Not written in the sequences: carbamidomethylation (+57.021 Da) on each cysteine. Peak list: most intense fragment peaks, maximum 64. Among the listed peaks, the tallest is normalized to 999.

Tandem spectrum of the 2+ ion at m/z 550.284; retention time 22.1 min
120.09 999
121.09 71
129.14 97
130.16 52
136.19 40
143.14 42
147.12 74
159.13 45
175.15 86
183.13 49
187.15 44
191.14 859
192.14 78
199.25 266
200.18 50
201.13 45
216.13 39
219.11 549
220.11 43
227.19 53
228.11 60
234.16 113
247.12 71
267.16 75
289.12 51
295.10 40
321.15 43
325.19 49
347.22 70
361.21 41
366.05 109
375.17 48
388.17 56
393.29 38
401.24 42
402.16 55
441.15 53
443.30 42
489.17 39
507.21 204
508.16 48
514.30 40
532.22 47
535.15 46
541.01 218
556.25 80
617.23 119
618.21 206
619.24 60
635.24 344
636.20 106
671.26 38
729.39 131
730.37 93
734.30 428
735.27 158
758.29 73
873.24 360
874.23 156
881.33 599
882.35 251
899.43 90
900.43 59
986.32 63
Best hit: AFFVQCLSK [firm, 99%]
Chemical formula: C51H78N12O13S | Calculated mass: 1098.5532 Da | Explained intensity: 64% | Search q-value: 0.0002 | Stretches of unproven order: A1-F2
Ion assignments: {"120.09": "immonium F", "129.14": "y1-H2O", "147.12": "y1", "191.14": "a2", "216.13": "y2-H2O", "219.11": "b2", "234.16": "y2", "347.22": "y3", "366.05": "b3", "489.17": "y4-H2O", "507.21": "y4", "508.16": "y4 iso1", "541.01": "precursor-H2O++", "617.23": "y5-H2O", "618.21": "y5-NH3", "619.24": "y5-NH3 iso1", "635.24": "y5", "636.20": "y5 iso1", "734.30": "y6", "881.33": "y7", "882.35": "y7 iso1"}

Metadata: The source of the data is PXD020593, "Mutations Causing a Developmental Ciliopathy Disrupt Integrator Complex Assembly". Species in the dataset: Drosophila melanogaster and Homo sapiens. Cleaved with trypsin. Analysis was carried out on Orbitrap Fusion. Low-resolution MS/MS; allow 0.5 m/z on fragment masses.